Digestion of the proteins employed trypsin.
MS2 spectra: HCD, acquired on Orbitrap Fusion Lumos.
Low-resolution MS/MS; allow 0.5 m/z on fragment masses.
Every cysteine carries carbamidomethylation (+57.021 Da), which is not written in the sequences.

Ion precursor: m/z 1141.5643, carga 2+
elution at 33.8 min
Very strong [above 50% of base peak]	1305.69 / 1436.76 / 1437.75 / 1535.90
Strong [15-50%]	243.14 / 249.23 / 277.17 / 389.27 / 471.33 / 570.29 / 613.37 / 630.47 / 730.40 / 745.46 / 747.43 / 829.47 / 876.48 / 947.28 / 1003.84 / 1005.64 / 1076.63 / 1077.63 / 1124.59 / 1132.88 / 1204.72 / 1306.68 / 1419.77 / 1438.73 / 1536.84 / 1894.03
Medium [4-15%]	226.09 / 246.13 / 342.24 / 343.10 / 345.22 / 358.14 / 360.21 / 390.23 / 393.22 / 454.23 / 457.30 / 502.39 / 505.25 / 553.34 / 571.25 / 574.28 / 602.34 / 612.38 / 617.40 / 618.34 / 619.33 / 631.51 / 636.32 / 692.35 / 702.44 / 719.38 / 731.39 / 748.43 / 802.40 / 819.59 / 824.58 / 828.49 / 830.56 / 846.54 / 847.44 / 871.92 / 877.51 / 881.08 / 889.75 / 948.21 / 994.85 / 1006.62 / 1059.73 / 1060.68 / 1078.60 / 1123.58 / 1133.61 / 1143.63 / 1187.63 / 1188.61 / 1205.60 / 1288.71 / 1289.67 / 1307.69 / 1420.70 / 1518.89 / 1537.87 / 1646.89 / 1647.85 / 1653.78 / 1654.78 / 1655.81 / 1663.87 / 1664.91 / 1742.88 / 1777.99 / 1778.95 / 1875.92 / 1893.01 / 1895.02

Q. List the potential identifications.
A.
  YILDNQVMTQAEMDQLNKK, firm

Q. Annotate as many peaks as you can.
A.
a2	249.23
b2	277.17
y3	389.27
y4	502.39
b4	505.25
b5-NH3	602.34
y5-H2O	612.38
b5	619.33
y5	630.47
y5 isotope	631.51
b6-NH3	730.40
y6	745.46
b6	747.43
b6 isotope	748.43
b7-H2O	828.49
b7-NH3	829.47
b7-NH3 isotope	830.56
b7	846.54
y7	876.48
y7 isotope	877.51
y15 2+	889.75
y16 2+	947.28
y17 2+	1003.84
y8	1005.64
y8 isotope	1006.62
y9	1076.63
y9 isotope	1077.63
p-H2O 2+	1132.88
y10-NH3	1187.63
y10	1204.72
y10 isotope	1205.60
y11-NH3	1288.71
y11-NH3 isotope	1289.67
y11	1305.69
y11 isotope	1306.68
y12-NH3	1419.77
y12-NH3 isotope	1420.70
y12	1436.76
y12 isotope	1437.75
y13	1535.90
y13 isotope	1536.84
y14-NH3	1646.89
y14-NH3 isotope	1647.85
y14	1663.87
y15	1777.99
y15 isotope	1778.95
b16-H2O or y16-NH3	1875.92
y16	1893.01
b16	1894.03
b16 isotope	1895.02